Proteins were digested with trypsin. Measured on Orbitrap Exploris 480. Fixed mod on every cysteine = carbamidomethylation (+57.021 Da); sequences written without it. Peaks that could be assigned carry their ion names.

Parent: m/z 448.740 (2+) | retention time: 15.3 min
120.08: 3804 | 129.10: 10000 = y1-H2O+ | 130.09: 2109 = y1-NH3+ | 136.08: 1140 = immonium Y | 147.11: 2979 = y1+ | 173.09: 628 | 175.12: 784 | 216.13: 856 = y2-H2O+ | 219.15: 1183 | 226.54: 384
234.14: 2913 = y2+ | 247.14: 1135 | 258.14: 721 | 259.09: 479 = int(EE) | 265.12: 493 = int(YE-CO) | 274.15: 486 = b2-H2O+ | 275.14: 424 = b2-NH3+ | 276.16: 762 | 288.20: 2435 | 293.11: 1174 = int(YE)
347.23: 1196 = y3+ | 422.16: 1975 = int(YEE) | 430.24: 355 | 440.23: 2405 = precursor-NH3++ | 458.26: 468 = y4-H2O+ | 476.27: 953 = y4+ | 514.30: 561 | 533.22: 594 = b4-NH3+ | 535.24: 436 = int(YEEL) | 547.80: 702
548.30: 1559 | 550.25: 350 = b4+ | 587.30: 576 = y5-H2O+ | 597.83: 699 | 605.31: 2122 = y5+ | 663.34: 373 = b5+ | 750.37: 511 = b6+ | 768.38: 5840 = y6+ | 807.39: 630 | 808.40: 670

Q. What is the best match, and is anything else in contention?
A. {"KYEELSK": "high"}

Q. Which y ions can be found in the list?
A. y1, y2, y3, y4, y5 and y6.

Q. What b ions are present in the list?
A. b4, b5 and b6.

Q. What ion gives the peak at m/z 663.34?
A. mz=663.34; ion=b5+; description=the first 5 residues (KYEEL), charge 1+